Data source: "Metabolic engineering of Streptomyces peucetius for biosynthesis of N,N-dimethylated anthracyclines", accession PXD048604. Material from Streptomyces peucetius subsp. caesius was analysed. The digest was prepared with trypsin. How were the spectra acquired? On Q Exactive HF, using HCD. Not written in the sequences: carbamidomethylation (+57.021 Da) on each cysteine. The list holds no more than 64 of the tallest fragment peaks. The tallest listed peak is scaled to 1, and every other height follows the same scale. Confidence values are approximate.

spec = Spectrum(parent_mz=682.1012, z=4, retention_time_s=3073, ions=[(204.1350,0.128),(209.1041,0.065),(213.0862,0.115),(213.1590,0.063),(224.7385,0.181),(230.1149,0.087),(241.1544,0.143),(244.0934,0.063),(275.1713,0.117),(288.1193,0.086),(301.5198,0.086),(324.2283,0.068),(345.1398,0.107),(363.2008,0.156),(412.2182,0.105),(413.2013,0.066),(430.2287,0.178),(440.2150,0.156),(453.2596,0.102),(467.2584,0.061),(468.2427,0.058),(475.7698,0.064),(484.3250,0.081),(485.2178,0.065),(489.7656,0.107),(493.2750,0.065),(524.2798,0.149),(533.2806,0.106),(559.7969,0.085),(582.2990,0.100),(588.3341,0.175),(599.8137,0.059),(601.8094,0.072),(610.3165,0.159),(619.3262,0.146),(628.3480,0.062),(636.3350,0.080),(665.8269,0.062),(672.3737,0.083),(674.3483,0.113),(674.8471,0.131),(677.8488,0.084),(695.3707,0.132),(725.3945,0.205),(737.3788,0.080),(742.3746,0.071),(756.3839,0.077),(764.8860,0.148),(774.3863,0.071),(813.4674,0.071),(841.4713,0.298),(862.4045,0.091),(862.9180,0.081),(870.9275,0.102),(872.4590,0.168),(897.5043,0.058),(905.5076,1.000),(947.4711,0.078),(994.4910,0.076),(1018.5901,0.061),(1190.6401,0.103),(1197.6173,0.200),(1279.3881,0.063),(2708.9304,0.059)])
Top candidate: RLTIWGNHSATQYPDIFHAEIAGK - very high
Precursor mass error: -0.6 ppm
Explained intensity: 45%
Cleavages seen: 12 of 23
Organism: Streptomyces peucetius
Peak labels: b7 (841.4713) | y7 (725.3945) | y11 (1197.6173) | y6 (588.3341) | y8 (872.4590) | b11-H2O^2+ (610.3165) | y7^2+ (363.2008) | b9-H2O^2+ (524.2798) | b13^2+ (764.8860) | b11^2+ (619.3262) | b12-NH3^2+ (674.8471) | y2 (204.1350) | y3 (275.1713) | int. PD (213.0862) | b12-H2O^2+ (674.3483) | b8^2+ (489.7656) | b9^2+ (533.2806) | b15^2+ (870.9275) | b15-NH3^2+ (862.4045) | int. TQ (230.1149) | b10-H2O^2+ (559.7969) | precursor-NH3^4+ (677.8488) | b4 (484.3250) | a7 (813.4674) | y9^2+ (493.2750) | int. FHAE (485.2178) | int. HA (209.1041)
Further peaks fit a co-eluting peptide: TADGLPILNAYSK (2+), giving b3 (288.1193) | b4 (345.1398) | y4 (468.2427) | y6 (695.3707) | y8 (905.5076) | y9 (1018.5901) | y11 (1190.6401)